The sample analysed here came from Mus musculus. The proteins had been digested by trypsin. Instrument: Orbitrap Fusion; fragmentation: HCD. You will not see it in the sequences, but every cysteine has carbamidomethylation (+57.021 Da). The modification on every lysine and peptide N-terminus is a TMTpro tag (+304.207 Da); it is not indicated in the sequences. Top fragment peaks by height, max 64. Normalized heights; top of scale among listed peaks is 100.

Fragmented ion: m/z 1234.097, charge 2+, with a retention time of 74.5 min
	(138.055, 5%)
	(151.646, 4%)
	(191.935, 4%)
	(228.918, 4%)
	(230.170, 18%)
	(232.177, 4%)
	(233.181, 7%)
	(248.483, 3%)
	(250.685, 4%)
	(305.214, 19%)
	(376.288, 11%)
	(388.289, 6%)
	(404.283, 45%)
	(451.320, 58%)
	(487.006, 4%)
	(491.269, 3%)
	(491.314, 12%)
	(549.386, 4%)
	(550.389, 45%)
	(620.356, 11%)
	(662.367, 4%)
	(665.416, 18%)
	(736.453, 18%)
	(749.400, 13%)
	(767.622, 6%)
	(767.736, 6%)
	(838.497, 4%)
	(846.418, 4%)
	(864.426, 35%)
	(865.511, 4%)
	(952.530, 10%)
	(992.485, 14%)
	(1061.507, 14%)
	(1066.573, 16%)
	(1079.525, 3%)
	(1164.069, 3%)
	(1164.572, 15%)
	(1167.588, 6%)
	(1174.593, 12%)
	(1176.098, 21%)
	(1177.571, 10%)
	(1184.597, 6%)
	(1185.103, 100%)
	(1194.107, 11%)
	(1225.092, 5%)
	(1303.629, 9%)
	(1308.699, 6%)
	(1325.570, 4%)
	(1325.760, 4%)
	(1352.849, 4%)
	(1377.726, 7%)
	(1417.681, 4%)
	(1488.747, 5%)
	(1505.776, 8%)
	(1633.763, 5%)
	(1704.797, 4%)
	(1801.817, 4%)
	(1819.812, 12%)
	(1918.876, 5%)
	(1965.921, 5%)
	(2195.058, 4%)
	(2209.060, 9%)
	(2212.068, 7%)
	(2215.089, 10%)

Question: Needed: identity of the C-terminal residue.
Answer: Residue: lysine (K).

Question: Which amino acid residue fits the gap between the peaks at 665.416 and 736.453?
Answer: Gap: 71.037 | Match: alanine (A) | Residue mass: 71.037

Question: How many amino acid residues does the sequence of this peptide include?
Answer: Residue count: 16.

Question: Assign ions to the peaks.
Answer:
451.320,y1 +K
550.389,y2 +V
665.416,y3 +D
736.453,y4 +A
952.530,y6 +SE
1066.573,y7 +N
1308.699,y9 +LE
404.283,b1 +V
491.314,b2 +S
620.356,b3 +E
749.400,b4 +E
864.426,b5 +D
992.485,b6 +Q
1377.726,y10-H3PO4
1505.776,y11-H3PO4
1965.921,y15-H3PO4
846.418,b5-H2O
1061.507,b7-H3PO4
1174.593,b8-H3PO4
1303.629,b9-H3PO4
1417.681,b10-H3PO4
1633.763,b12-H3PO4
1704.797,b13-H3PO4
1819.812,b14-H3PO4
1918.876,b15-H3PO4
376.288,a1
1185.103,prec-H3PO4²⁺
1225.092,prec-H2O²⁺
305.214,cleaved tag

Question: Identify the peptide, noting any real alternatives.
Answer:
1. VSEEDQS(+79.97)LENSEADVK	secure

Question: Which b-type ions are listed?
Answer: b1, b2, b3, b4, b5 and b6.

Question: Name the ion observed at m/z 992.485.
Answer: The peak at m/z 992.485 is b6: the first 6 residues (VSEEDQ), charge 1+.

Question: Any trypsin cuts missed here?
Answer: No missed cleavages.

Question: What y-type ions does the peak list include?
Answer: y1, y2, y3, y4, y6, y7 and y9.